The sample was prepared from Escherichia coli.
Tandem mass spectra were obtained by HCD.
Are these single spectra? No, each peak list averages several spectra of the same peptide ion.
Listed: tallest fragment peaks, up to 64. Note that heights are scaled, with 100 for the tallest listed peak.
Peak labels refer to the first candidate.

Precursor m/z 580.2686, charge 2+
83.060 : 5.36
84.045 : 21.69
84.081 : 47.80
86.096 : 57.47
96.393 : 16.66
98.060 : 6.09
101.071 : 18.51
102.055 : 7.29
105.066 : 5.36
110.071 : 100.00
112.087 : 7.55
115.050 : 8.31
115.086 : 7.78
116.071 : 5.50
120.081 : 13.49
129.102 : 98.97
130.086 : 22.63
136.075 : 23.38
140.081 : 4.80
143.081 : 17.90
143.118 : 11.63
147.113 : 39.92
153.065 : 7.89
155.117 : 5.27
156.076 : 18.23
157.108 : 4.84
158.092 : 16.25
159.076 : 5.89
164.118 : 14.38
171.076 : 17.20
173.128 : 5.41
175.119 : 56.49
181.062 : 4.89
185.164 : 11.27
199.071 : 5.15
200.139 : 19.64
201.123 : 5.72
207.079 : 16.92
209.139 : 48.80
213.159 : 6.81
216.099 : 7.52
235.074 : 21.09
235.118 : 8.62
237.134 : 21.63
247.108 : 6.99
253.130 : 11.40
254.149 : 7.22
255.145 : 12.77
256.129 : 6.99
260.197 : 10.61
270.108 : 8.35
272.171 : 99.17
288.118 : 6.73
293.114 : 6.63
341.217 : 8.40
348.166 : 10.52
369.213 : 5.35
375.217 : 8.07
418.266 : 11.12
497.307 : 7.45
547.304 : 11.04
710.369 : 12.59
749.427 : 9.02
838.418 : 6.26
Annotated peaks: 84.045 [imm E-H2O], 84.081 [imm K-NH3], 86.096 [imm L/I], 101.071 [imm Q], 102.055 [imm E], 129.102 [y1-H2O], 130.086 [y1-NH3], 136.075 [imm Y], 147.113 [y1], 171.076 [b2-CH4SO], 207.079 [a2], 235.074 [b2], 260.197 [y2], 270.108 [internal ESA-H2O], 288.118 [internal ESA], 418.266 [y4], 547.304 [y5], 710.369 [y6]
Proposed peptides: {"M[Oxidation]SSQYESALK": 0.99}
Matched intensity: 40%
Bond coverage: 6 of 9
Source protein: Protein translocase subunit SecY (secY, P0AGA2)
Protein positions: 425-434
Protein's organism: Escherichia coli
Stretches of unproven order: M1-S2, S3-Q4, S7-A8